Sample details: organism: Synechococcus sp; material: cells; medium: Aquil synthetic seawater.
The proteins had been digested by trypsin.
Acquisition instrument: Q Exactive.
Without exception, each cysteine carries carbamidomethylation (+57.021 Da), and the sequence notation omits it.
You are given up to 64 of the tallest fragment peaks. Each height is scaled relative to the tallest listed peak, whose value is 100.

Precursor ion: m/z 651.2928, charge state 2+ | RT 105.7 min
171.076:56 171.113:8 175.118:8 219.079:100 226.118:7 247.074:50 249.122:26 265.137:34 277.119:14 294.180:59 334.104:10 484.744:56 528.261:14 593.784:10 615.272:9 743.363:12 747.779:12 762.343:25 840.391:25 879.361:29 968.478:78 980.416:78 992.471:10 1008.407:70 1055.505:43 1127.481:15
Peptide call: DMSPQALNEFK plus a sodium ion in place of a proton (+21.982 Da), site not determined (strong)
Measured neutral mass: 1300.571 Da
Peak assignments: a2 = 219.079, a9 = 980.416, y8 = 968.478, b9 = 1008.407, y2 = 294.180, y8(2+) = 484.744, b2 = 247.074, y9 = 1055.505, y9(2+) = 528.261, y6 = 743.363, b3 = 334.104, y10(2+) = 593.784, internal PQ = 226.118